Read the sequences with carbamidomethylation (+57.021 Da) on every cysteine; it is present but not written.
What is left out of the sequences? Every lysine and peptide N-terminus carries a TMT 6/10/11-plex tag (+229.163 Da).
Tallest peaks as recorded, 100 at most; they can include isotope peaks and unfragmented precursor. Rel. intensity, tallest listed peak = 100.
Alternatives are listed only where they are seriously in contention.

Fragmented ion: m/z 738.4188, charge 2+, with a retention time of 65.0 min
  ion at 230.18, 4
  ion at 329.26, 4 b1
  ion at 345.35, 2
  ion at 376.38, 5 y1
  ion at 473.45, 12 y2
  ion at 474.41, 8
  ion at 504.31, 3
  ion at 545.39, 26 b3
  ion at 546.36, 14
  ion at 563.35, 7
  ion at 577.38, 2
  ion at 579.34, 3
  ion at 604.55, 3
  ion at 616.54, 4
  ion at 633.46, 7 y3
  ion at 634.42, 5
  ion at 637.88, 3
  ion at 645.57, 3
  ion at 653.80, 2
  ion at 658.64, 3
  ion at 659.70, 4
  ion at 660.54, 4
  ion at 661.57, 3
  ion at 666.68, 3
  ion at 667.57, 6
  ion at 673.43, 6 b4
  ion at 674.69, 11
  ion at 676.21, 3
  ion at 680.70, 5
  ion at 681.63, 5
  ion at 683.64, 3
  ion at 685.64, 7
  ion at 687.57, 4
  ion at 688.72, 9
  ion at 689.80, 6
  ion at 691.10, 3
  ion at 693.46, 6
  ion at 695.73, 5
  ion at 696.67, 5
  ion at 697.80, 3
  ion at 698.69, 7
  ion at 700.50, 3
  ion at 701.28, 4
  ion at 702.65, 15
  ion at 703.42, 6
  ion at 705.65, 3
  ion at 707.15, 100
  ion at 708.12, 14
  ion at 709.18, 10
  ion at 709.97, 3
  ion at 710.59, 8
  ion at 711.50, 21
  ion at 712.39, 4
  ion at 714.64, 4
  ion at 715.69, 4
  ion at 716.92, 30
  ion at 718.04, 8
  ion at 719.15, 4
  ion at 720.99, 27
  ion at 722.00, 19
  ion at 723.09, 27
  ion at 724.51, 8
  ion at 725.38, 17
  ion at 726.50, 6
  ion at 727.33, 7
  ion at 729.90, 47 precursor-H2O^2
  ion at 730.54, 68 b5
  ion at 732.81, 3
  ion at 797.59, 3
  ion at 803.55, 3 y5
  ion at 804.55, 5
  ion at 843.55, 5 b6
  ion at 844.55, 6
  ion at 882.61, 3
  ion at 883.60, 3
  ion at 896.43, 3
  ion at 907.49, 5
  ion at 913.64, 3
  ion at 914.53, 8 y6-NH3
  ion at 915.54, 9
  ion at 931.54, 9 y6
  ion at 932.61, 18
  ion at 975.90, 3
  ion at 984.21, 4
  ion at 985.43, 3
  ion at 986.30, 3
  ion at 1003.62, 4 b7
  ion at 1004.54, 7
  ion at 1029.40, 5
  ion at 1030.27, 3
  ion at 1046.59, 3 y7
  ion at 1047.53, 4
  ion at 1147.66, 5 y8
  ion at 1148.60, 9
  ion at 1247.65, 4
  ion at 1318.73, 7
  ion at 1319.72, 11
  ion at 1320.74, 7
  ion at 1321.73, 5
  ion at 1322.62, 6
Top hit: VTDQGICPK - 99%
Modified residues: only the fixed ones | Share of listed intensity explained: 24% | Backbone bonds with an ion: 8 of 8 | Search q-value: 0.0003 | Organism: Homo sapiens | Order not shown by the fragments: none

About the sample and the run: Taxon: Homo sapiens. Digestion: trypsin. The measurements used Orbitrap Fusion Lumos as the mass spectrometer and CID for fragmentation. Fragment masses are of low resolution, good to about 0.5 m/z.